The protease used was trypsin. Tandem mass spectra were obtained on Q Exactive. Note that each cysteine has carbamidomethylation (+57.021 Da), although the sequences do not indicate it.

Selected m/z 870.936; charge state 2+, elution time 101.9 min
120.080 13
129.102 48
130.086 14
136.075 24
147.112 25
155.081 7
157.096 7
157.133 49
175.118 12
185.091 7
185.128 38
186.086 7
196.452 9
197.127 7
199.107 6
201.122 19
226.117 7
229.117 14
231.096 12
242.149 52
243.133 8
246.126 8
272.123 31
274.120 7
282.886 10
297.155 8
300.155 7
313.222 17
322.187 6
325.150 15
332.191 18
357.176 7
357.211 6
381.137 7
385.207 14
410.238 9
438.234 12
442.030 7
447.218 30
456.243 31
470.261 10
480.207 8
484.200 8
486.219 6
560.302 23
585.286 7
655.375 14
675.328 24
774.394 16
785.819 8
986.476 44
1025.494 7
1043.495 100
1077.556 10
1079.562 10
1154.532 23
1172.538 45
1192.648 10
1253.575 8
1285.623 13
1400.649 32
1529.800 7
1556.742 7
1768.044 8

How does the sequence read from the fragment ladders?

The 2+ precursor ion, m/z 870.936, has neutral mass 1739.857 Da.

y ions read from the C-terminal end; the starting point is water plus a proton (19.018):
y1 147.112: +128.094 = K
y3 332.191: +185.079 = a gap that fits A + N, or G + Q (order open)
y4 447.218: +115.027 = D
y5 560.302: +113.084 = L/I
y6 675.328: +115.026 = D
y7 774.394: +99.066 = V
y9 986.476: +212.082 = a gap that fits D + P (order open)
y10 1043.495: +57.019 = G
y11 1172.538: +129.043 = E
y12 1285.623: +113.085 = L/I
y13 1400.649: +115.026 = D
y 1556.742: +156.093 = a gap that fits R, or G + V (order open)
From the end of the y ladder to the whole peptide (MH+): 184.12 = a gap that fits A + L/I (order open)

b series, read from the N-terminus, beginning at a proton (1.007):
b2 185.128: +184.121 = a gap that fits A + L/I (order open)
b3 242.149: +57.021 = G
b5 456.243: +214.094 = a gap that fits D + V (order open)

b 242.149 plus y 1400.649 differs from the neutral mass plus two protons by 99.07 = V

That gives [184.121 Da]GVDLEG[212.082 Da]VDLD[185.079 Da]K; these steps do not settle the rest. Any L could be I.

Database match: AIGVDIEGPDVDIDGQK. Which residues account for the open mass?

Gap 184.121 -> AI (184.121)
Gap 212.082 -> PD (212.080)
Gap 185.079 -> GQ (185.080)
Total: 1739.858 Da calculated, 1739.857 Da from the precursor.

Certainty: 99%
Annotated peaks: 1043.50 y10; 242.15 b3; 157.13 a2; 129.10 y1-H2O; 1172.54 y11; 986.48 y9; 185.13 b2; 1400.65 y13; 456.24 b5; 272.12 GVD internal; 447.22 y4; 147.11 y1; 675.33 y6; 560.30 y5; 1154.53 y11-H2O; 201.12 DI-CO internal; 332.19 y3; 774.39 y7; 385.21 IGVD internal; 229.12 DI internal; 130.09 y1-NH3; 1285.62 y12; 438.23 b5-H2O; 243.13 IE internal; 1556.74 y15; 300.16 IEG internal; 1025.49 y10-H2O; 157.10 GV internal; 186.09 GQ internal; 155.08 GP internal